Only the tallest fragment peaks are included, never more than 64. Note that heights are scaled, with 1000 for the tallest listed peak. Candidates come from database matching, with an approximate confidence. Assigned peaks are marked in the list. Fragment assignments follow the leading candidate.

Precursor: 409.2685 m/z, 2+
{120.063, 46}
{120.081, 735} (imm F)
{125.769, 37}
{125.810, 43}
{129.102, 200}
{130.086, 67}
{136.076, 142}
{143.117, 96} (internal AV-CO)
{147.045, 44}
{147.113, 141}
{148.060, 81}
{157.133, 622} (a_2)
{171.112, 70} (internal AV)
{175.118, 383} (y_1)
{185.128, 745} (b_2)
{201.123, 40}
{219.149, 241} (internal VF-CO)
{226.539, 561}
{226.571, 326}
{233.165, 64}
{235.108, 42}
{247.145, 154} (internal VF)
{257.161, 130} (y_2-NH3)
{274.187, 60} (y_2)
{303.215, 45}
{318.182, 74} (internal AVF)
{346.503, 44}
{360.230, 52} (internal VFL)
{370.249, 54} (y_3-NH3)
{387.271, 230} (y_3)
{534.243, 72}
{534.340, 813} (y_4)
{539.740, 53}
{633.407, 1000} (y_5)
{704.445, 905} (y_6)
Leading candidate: IAVFLVR - firm
PTMs: none
Theoretical neutral mass: 816.5222 Da
Mass error: +0.4 ppm
Protein match: S-layer protein (Ferpe_1923, H9UEM9)
Position in protein: 62-68
Organism: Fervidobacterium pennivorans
Peptide ends: one end was not made by the enzyme

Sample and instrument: Sample source (organism): Fervidobacterium pennivorans DSM 9078. The sample: strain: DSM 9078; genome: CP003260. Digestion protease: trypsin. The peptides were measured on Orbitrap Exploris 480.